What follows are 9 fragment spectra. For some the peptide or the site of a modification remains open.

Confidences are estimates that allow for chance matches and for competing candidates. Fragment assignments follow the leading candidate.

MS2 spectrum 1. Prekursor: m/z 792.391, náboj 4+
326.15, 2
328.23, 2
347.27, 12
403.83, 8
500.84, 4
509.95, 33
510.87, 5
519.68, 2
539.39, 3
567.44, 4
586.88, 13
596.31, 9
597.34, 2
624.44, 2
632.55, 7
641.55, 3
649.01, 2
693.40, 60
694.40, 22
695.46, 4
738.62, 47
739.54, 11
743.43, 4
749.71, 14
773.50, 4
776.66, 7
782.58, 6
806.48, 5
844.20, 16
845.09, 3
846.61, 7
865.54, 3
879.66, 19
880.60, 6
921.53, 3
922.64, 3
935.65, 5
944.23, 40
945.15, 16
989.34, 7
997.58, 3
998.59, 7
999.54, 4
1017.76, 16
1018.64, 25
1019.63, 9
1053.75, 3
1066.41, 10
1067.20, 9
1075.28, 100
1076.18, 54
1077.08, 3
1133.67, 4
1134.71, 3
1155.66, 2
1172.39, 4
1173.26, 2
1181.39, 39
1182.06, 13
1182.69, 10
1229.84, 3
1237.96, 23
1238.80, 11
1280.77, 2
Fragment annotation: none
Best hit: not identified

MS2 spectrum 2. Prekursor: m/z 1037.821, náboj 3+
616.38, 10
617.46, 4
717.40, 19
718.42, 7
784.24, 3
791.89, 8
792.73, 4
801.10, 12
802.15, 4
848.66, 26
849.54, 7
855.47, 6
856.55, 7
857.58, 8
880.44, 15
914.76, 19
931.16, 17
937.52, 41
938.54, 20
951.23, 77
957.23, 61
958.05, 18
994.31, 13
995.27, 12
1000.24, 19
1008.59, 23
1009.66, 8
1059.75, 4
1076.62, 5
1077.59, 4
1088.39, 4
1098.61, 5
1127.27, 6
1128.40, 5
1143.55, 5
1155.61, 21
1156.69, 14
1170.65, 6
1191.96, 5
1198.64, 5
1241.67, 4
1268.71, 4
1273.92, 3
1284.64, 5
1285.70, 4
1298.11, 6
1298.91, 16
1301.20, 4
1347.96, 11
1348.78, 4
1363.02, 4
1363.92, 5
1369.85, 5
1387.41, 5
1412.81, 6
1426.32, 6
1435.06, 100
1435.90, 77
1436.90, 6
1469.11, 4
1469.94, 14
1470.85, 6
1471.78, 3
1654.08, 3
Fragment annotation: none
Best hit: unassigned

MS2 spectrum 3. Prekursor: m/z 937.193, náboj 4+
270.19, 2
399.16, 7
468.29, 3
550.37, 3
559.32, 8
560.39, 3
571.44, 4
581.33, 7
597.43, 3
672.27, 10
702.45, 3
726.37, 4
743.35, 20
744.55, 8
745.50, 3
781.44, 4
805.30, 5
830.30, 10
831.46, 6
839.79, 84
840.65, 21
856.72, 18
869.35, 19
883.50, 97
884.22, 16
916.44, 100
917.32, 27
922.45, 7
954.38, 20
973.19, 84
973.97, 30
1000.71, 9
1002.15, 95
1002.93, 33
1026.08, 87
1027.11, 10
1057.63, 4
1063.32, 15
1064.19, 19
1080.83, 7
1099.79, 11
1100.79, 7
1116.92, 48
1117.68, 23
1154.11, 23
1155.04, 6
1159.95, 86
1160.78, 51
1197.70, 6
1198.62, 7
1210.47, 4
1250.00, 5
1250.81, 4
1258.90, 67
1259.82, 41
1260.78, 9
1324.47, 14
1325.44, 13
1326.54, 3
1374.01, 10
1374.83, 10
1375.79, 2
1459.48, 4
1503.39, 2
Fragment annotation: 597.43 = y5+, 781.44 = y7+ +AI, 1197.70 = y11+, 856.72 = y15++, 1080.83 = y19++, 1258.90 = y23++, 839.79 = y23+++, 1324.47 = y24++ +M, 883.50 = y24+++, 1374.01 = y25++ +V, 916.44 = y25+++, 973.19 = y27+++ +GI, 1002.15 = y28+++ +S, 1063.32 = y30+++ +LA, 1116.92 = y31+++ +C(+57.02), 1159.95 = y32+++ +E, 270.19 = b2+ +(+57.02)-VL, 399.16 = b3+ +E, 559.32 = b4+ +C(+57.02), 672.27 = b5+ +L, 743.35 = b6+ +A, 830.30 = b7+ +S, 1000.71 = b9+ +GI, 1099.79 = b10+ +V, 869.35 = b8-H2O+, 560.39 = b4+ iso1, 744.55 = b6+ iso1, 831.46 = b7+ iso1, 1100.79 = b10+ iso1
Best hit: (+57.02)-VLEC(+57.02)LASGIVMPDGSGIYDPC(+57.02)EKEATDAIGHLDR
Probability correct: 70%
Other contenders: none found

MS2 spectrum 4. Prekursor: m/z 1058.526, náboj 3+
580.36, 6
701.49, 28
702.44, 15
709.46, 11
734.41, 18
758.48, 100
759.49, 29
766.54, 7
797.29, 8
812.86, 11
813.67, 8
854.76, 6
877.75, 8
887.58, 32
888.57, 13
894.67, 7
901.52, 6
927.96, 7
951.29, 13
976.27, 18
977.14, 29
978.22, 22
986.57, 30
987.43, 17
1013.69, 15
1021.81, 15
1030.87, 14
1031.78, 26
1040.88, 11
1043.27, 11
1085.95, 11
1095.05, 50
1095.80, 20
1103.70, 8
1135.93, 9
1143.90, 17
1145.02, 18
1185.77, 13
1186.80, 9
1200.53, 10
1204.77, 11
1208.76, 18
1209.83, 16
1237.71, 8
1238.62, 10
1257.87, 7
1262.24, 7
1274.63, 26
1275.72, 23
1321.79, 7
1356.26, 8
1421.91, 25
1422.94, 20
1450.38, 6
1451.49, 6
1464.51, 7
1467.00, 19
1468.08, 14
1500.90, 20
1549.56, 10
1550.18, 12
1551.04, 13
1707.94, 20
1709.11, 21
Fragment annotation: 701.49 = y6+, 758.48 = y7+ +G, 887.58 = y8+ +E, 986.57 = y9+ +V, 1185.77 = y11+ +QA, 1467.00 = y14+ +PLA, 1274.63 = b11+, 1421.91 = b12+ +F, 1707.94 = b15+ +QGT, 854.76 = b15++, 1208.76 = b22++, 977.14 = y19-H2O++, 1013.69 = b8-H2O+, 702.44 = y6+ iso1, 759.49 = y7+ iso1, 888.57 = y8+ iso1, 987.43 = y9+ iso1, 1186.80 = y11+ iso1, 1275.72 = b11+ iso1, 1422.94 = b12+ iso1, 1468.08 = y14+ iso1, 1709.11 = b15+ iso1
Best hit: (+43.01)-DVVFNYLHATAFQGTPLAQAVEGPSENVR
Probability correct: 25%
Other contenders: none found

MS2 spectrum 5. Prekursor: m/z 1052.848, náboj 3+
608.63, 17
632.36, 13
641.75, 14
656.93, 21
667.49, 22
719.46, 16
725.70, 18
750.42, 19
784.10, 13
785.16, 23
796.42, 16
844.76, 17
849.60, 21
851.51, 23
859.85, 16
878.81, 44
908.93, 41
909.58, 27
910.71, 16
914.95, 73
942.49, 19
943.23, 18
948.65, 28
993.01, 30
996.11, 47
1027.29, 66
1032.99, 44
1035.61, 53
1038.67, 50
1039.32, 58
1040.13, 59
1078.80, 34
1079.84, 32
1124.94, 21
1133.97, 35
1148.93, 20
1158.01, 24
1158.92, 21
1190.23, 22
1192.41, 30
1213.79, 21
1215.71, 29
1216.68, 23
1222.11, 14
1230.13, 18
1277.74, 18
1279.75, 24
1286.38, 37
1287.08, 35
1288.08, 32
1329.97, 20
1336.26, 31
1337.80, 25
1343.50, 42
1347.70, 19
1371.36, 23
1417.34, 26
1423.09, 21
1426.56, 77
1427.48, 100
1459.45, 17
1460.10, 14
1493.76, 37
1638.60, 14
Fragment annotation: 750.42 = y6+, 878.81 = y7+ +Q, 1078.80 = y9+ +SI, 1215.71 = y10+ +H, 608.63 = y10++, 1460.10 = y12+ +MI, 851.51 = y14++ +LE, 1158.01 = y19++, 1222.11 = y20++ +Q, 1286.38 = y21++ +E, 1371.36 = y23++ +AV, 785.16 = b14++, 849.60 = b15++ +E, 1040.13 = b18++ +MIH, 1426.56 = b25++, 1148.93 = y19-H2O++, 914.95 = y23+++ or b16++, 1216.68 = y10+ iso1
Best hit: (+43.01)-EAATAVEQEKEILLEMIHSIQNSQDMR
Probability correct: 55%
Other contenders: none found

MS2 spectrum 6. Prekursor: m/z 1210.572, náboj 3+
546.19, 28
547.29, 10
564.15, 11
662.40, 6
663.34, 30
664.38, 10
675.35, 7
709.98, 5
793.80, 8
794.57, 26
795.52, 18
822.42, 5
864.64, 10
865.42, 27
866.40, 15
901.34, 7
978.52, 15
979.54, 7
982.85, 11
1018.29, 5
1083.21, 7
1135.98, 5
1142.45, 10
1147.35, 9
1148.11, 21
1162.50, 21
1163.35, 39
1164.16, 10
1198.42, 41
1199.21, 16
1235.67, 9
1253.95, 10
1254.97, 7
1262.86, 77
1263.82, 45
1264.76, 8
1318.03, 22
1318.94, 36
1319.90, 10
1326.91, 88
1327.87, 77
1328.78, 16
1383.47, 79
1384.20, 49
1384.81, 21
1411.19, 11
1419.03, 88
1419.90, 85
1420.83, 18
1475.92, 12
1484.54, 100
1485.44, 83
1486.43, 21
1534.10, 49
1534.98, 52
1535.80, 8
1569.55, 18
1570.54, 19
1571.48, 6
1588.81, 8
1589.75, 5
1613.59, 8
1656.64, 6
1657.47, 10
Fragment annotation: 1142.45 = y10+, 709.98 = y12++ +FE, 1588.81 = y14+ +GL, 901.34 = y16++ +LV, 982.85 = y17++ +Y, 1018.29 = y18++ +A, 1162.50 = y20++ +C(+57.02)E, 1198.42 = y21++ +A, 1262.86 = y22++ +E, 1326.91 = y23++ +Q, 1383.47 = y24++ +L, 1419.03 = y25++ +A, 1484.54 = y26++ +M, 1534.10 = y27++ +V, 1569.55 = y28++ +A, 1656.64 = y30++ +SS, 1147.35 = y31+++ +Q, 564.15 = b5+, 663.34 = b6+ +V, 865.42 = b8+ +MA, 978.52 = b9+ +L, 1235.67 = b11+ +QE, 546.19 = b5-H2O+, 794.57 = b7+ or y7-H2O+, 547.29 = b5-H2O+ iso1, 664.38 = b6+ iso1, 866.40 = b8+ iso1, 979.54 = b9+ iso1, 1589.75 = y14+ iso1
Best hit: (+43.01)-FQSSAVMALQEAC(+57.02)EAYLVGLFEDTNLC(+57.02)AIHAK
Probability correct: 80%
Other contenders: none found

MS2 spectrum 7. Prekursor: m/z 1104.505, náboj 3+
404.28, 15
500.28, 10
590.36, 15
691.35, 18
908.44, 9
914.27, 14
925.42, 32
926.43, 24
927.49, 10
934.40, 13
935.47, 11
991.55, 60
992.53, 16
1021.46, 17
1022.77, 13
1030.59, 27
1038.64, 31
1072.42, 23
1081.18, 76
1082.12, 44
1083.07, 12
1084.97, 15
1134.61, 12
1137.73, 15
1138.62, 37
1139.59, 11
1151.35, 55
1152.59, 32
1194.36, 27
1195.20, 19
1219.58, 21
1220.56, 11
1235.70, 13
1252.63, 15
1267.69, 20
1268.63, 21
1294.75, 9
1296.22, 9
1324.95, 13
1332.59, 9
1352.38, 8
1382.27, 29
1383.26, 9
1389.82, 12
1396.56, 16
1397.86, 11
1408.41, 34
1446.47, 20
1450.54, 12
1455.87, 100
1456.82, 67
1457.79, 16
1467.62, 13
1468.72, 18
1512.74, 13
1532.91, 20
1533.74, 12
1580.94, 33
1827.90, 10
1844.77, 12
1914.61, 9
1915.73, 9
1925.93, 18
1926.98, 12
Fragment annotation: 404.28 = y4+, 590.36 = y5+ +W, 691.35 = y6+ +T, 934.40 = y8+ +NE, 991.55 = y9+ +G, 1138.62 = y10+ +F, 1267.69 = y11+ +E, 1396.56 = y12+ +E, 1467.62 = y13+ +A, 1030.59 = y18++, 1081.18 = y19++ +T, 1137.73 = y20++ +I, 1194.36 = y21++ +L, 1324.95 = y23++ +NF, 1382.27 = y24++ +D, 1455.87 = y25++ +F, 925.42 = b8+, 1038.64 = b9+ +L, 1252.63 = b11+ +IT, 1844.77 = b16+, 1532.91 = b27++, 908.44 = b8-NH3+, 1134.61 = b10-NH3+, 1235.70 = b11-NH3+, 1827.90 = b16-NH3+, 1021.46 = y18-H2O++ or b9-NH3+, 926.43 = b8+ iso1, 992.53 = y9+ iso1, 1139.59 = y10+ iso1
Best hit: (+43.01)-SGTIFDNFLITNDEAYAEEFGNETWGVTK
Probability correct: 50%
Other contenders: none found

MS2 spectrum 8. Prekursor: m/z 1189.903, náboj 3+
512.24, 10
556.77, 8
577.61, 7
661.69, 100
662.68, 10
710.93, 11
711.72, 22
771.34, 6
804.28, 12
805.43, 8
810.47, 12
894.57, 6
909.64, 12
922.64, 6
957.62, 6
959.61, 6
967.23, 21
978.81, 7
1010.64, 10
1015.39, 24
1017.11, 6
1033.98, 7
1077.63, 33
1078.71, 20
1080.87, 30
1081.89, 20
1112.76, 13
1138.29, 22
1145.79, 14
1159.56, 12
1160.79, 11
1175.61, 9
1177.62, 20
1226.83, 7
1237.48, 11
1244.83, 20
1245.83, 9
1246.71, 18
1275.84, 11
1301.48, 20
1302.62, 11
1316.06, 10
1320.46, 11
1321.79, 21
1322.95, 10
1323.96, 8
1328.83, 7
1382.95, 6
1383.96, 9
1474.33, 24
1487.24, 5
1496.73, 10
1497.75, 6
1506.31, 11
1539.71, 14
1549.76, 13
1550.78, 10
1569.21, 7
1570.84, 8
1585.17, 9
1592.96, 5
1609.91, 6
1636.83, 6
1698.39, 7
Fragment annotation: 512.24 = y4+, 810.47 = y7+ +ANL, 909.64 = y8+ +V, 1010.64 = y9+ +T, 1321.79 = y12+ +PIT, 661.69 = y12++, 710.93 = y13++ +V, 957.62 = y17++, 1015.39 = y18++ +D, 1080.87 = y19++ +M, 1244.83 = y22++ +ISQ, 1301.48 = y23++ +L, 1382.95 = y24++ +Y, 1585.17 = y28++, 1698.39 = y30++ +NL, 804.28 = b7+, 967.23 = b8+ +Y, 1539.71 = b13+, 1496.73 = y26-H2O++, 1175.61 = b10-H2O+, 1636.83 = b14-H2O+, 805.43 = b7+ iso1, 1322.95 = y12+ iso1
Best hit: (+43.01)-ENLASDMYLISQMDSDQYVPITTVANLDHIK
Probability correct: 35%
Other contenders: none found

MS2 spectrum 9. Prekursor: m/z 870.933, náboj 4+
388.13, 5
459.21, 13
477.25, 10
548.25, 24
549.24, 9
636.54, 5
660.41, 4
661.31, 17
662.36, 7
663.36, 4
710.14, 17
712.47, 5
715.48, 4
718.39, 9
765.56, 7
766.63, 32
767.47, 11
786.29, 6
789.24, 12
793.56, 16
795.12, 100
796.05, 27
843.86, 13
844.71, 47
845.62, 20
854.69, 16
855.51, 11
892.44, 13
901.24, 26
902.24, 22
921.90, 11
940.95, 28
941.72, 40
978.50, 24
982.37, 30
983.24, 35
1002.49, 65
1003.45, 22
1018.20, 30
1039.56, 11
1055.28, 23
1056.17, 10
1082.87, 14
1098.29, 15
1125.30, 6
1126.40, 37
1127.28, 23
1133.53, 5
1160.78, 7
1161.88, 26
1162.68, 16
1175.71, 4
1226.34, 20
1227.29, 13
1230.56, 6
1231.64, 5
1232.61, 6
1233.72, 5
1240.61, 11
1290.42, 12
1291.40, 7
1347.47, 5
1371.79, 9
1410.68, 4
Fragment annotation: 636.54 = y11++, 710.14 = y12++ +F, 766.63 = y13++ +L, 795.12 = y14++ +G, 844.71 = y15++ +V, 901.24 = y16++ +L, 982.37 = y17++ +Y, 1018.20 = y18++ +A, 1082.87 = y19++ +E, 1126.40 = y20++ +S, 1161.88 = y21++ +A, 1226.34 = y22++ +E, 1290.42 = y23++ +Q, 921.90 = y25+++ +AL, 1410.68 = y26++ +G, 940.95 = y26+++, 1002.49 = y28+++ +AI, 477.25 = b4+, 548.25 = b5+ +A, 661.31 = b6+ +I, 718.39 = b7+ +G, 789.24 = b8+ +A, 1230.56 = b12+, 388.13 = b3-H2O+, 459.21 = b4-H2O+, 549.24 = b5+ iso1, 662.36 = b6+ iso1, 1231.64 = b12+ iso1
Best hit: (+43.01)-FQSAAIGALQEASEAYLVGLFEDTNLC(+57.02)AIHAK
Probability correct: 90%
Other contenders: none found
PTMs: carbamylation on the N-terminus and carbamidomethylation on C27
Calculated monoisotopic mass: 3479.7031 Da

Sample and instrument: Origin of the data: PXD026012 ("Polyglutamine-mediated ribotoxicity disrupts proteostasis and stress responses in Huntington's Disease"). Organisms in this study: Homo sapiens and Mus musculus. Proteolysis was carried out with trypsin. Expect fragment mass errors of up to 0.5 m/z.